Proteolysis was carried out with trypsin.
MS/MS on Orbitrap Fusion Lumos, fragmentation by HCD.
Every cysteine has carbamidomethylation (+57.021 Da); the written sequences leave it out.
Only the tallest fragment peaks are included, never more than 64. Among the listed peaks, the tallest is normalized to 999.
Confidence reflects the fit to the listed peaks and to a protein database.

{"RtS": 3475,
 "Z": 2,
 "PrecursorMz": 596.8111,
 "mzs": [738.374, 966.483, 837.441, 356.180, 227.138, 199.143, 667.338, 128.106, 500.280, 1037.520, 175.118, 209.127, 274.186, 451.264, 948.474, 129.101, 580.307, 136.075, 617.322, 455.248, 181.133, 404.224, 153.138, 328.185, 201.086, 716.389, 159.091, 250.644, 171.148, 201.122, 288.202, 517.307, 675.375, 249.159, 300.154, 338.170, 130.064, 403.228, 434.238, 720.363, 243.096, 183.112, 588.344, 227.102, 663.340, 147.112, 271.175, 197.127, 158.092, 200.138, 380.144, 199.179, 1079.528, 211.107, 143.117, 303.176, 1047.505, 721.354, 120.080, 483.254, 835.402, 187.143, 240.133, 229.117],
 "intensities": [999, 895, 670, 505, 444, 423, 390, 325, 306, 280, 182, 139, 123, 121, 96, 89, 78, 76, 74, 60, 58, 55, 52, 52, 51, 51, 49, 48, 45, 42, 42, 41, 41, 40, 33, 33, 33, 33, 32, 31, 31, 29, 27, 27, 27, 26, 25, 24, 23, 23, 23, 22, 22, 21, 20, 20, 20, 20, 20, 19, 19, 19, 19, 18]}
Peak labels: {"a1": 128.106, "imm(Y)": 136.075, "y1-NH3": 158.092, "y1": 175.118, "a2": 199.143, "internal AE": 201.086, "internal EV-CO": 201.122, "b2-H2O": 209.127, "internal EV-H2O": 211.107, "b2": 227.138, "internal EV": 229.117, "y2-NH3": 271.175, "y2": 288.202, "internal AEV": 300.154, "a3": 328.185, "b3-H2O": 338.170, "b3": 356.180, "internal SEY": 380.144, "y3-NH3": 434.238, "y3": 451.264, "b4": 455.248, "y4": 580.307, "y5": 667.338, "y6-H2O": 720.363, "y6-NH3": 721.354, "y6": 738.374, "y7": 837.441, "y8-H2O": 948.474, "y8": 966.483, "y9": 1037.520}
Proposed sequence: [+42.0106]-LAEVASEYLR
Probability correct: 0.85
Also possible: none
Modified residues: acetylation on the N-terminus | Theoretical neutral mass: 1191.6136 Da | Error: -4.9 ppm | Explained intensity: 80% | Cleavages seen: 9 of 9 | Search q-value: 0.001 | Order not fixed by the main ion series: none